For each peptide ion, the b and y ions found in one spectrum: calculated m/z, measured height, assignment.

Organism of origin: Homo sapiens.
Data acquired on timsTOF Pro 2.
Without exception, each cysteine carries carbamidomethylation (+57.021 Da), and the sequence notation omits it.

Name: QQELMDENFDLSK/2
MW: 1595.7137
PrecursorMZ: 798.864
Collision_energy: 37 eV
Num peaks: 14
257.124 735 b2
347.229 490 y3
386.167 547 b3
462.256 603 y4
499.251 434 b4
609.324 679 y5
630.292 509 b5
723.367 622 y6
745.319 377 b6
852.410 792 y7
874.361 999 b7
967.437 735 y8
1098.477 811 y9
1211.561 565 y10

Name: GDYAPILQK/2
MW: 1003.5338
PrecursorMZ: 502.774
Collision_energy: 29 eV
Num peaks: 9
275.171 189 y2
336.119 212 b3
388.255 200 y3
407.156 106 b4
501.340 130 y4
504.209 68 b5
598.392 999 y5
669.429 330 y6
832.493 160 y7

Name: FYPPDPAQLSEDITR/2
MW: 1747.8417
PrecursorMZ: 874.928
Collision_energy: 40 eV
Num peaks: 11
276.167 437 y2
311.139 366 b2
389.251 259 y3
408.192 348 b3
504.278 187 y4
620.271 214 b5
720.352 999 y6
788.361 482 b7
833.436 223 y7
916.420 259 b8
1129.585 384 y10

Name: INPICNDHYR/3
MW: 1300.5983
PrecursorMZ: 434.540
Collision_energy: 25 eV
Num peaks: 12
228.134 908 b2
325.187 143 b3
338.182 688 y2
432.674 830 y6^2
475.241 285 y3
489.217 726 y7^2
537.743 999 y8^2
590.268 661 y4
594.764 350 y9^2
704.311 545 y5
864.342 649 y6
977.426 493 y7

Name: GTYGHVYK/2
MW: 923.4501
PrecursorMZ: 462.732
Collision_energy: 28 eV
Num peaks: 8
310.176 143 y2
409.245 547 y3
516.220 678 b5
546.303 999 y4
603.325 844 y5
615.289 488 b6
766.388 595 y6
778.352 143 b7

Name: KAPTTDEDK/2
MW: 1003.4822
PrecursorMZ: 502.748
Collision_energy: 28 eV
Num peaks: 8
262.140 231 y2
391.182 371 y3
506.209 182 y4
607.257 809 y5
614.314 479 b6
708.305 413 y6
805.357 999 y7
876.395 330 y8

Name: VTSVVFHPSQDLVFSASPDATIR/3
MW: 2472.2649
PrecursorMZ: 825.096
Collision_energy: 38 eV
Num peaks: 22
387.224 999 b4
389.251 353 y3
459.238 645 y9^2
532.772 722 y10^2
599.299 845 b11^2
633.361 446 b6
655.841 722 b12^2
672.367 922 y6
696.362 707 y13^2
705.375 369 b13^2
759.400 692 y7
770.420 184 b7
803.907 845 y15^2
830.437 569 y8
917.469 768 y9
994.497 968 y18^2
1007.499 461 b19^2
1044.031 200 y19^2
1064.537 154 y10
1093.542 400 b21^2
1137.082 661 y21^2
1310.674 307 b12

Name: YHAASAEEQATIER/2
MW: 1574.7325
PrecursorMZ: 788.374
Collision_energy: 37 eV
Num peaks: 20
301.130 999 b2
304.162 73 y2
372.167 691 b3
417.246 419 y3
443.204 397 b4
518.293 95 y4
530.236 169 b5
589.330 184 y5
601.273 73 b6
717.389 426 y6
730.315 198 b7
846.432 235 y7
859.358 191 b8
975.474 433 y8
987.417 184 b9
1046.511 176 y9
1058.454 169 b10
1133.543 154 y10
1204.580 441 y11
1275.618 95 y12

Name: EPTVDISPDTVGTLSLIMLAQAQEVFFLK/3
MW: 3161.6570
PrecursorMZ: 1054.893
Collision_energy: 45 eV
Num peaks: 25
260.197 835 y2
328.150 151 b3
407.265 767 y3
427.219 520 b4
542.246 137 b5
554.334 684 y4
555.303 383 y9^2
590.822 575 y10^2
647.364 739 y11^2
653.402 493 y5
655.330 301 b6
712.884 794 y12^2
742.362 739 b7
769.426 342 y13^2
782.445 698 y6
910.503 999 y7
954.441 629 b9
981.540 657 y8
1055.489 342 b10
1109.599 288 y9
1154.558 192 b11
1180.636 561 y10
1293.720 548 y11
1312.627 493 b13
1424.761 616 y12